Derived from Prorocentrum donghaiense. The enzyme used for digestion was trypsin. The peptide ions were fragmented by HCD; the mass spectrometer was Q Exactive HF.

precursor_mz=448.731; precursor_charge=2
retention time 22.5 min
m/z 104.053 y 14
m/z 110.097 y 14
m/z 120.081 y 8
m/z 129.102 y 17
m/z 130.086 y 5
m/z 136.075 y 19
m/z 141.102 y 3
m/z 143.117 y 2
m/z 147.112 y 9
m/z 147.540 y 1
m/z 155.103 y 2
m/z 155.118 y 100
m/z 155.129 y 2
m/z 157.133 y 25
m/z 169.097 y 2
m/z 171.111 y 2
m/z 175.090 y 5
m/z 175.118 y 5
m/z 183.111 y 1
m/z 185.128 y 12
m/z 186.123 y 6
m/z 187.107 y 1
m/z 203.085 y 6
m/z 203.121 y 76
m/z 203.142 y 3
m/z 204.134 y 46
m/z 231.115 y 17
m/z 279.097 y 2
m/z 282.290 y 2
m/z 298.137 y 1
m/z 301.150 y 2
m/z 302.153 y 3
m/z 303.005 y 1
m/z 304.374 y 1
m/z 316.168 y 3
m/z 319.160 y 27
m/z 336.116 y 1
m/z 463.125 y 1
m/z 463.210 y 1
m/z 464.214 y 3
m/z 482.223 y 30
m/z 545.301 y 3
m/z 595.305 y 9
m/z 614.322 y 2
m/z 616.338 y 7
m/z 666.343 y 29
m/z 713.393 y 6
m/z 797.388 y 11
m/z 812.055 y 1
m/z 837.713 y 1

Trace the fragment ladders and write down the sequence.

Precursor (2+) at m/z 448.731: neutral mass 895.447 Da.

y ladder (C-terminus first), start = water + proton (19.018):
y1 147.112: +128.094 = K
y2 204.134: +57.022 = G
y3 319.160: +115.026 = D
y4 482.223: +163.063 = Y
y5 595.305: +113.082 = L/I
y6 666.343: +71.038 = A
y7 797.388: +131.045 = M
Mass difference, last y ion to MH+: 99.07 = V

b ladder, read from the N-terminal end, beginning with a proton (1.007):
b2 231.115: +230.108 = possibly E + T, or M + V (order not shown)
b3 302.153: +71.038 = A

Matched peptide: VMAIYDGK. Calculated mass: 895.447 Da. Caveat: nothing in these steps tells L from I.

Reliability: confident
Matched peaks:
immonium M 104.053
y1-18 129.102
y1-17 130.086
immonium Y 136.075
y1 147.112
internal AI-28 157.133
internal MA-28 175.090
internal AI 185.128
y2-18 186.123
y2-17 187.107
internal MA 203.085
a2 203.121
y2 204.134
b2 231.115
internal YD 279.097
y3-18 301.150
b3 302.153
internal MAI 316.168
y3 319.160
internal YDG 336.116
y4-18 464.214
y4 482.223
y5 595.305
y6 666.343
y7 797.388